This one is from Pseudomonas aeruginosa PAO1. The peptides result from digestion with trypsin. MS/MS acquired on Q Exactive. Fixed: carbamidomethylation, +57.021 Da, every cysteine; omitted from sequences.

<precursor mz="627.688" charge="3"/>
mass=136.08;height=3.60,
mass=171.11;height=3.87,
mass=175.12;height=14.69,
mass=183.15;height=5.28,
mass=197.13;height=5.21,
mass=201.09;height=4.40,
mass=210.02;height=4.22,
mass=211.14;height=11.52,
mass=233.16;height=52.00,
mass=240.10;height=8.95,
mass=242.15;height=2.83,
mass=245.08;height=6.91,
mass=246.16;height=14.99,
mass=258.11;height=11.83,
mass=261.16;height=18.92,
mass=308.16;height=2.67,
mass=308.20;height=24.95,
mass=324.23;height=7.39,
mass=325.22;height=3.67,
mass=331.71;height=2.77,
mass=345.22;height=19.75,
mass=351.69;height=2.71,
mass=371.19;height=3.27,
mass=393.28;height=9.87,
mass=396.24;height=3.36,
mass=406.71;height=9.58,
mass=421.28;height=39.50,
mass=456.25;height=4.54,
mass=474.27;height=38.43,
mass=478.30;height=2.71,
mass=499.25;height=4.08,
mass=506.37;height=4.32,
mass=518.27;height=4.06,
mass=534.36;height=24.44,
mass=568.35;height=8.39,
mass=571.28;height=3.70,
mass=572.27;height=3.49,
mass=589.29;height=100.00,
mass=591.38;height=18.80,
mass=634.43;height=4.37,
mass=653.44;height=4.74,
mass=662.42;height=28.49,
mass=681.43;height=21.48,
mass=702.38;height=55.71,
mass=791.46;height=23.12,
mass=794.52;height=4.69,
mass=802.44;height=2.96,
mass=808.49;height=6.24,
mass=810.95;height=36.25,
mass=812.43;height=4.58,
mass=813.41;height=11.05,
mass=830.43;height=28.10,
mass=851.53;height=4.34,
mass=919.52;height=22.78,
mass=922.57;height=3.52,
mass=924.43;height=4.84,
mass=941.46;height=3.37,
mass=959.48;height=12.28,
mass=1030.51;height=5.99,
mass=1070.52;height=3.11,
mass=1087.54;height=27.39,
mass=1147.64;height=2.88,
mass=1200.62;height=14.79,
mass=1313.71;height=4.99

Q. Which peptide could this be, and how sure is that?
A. FLPPLIIGAEQIDEVAR
ID confidence: 0.99

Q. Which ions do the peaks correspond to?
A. y1 175.12, y2 246.16, y3 345.22, y4 474.27, y5 589.29, y6 702.38, y6^2 351.69, y7 830.43, y8 959.48, y9 1030.51, y10 1087.54, y11 1200.62, y12 1313.71, y15^2 810.95, b2 261.16, b5 568.35, b6 681.43, b7 794.52, b8 851.53, b9 922.57, y4-H2O 456.25, y5-H2O 571.28, y5-NH3 572.27, y7-NH3 813.41, y7-H2O^2 406.71, y8-H2O 941.46, y15-NH3^2 802.44, a2 233.16, a6 653.44, internal IG 171.11, internal LP-CO 183.15, internal AE 201.09, internal LP 211.14, internal EQ-H2O 240.10, internal QI 242.15, internal DE 245.08, internal EQ 258.11, internal LPP 308.20, internal PLI 324.23, internal EQI 371.19, internal LPPL 421.28, internal PPLII 534.36, internal PPLIIG 591.38

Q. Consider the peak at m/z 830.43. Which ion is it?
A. That's y7 at m/z 830.43, in other words the last 7 residues (QIDEVAR), charge 1+.

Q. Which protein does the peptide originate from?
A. L-2,4-diaminobutyrate:2-ketoglutarate 4-aminotransferase, PvdH (pvdH, Q9I168), residues 441 to 457.

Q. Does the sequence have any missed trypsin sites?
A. There are none.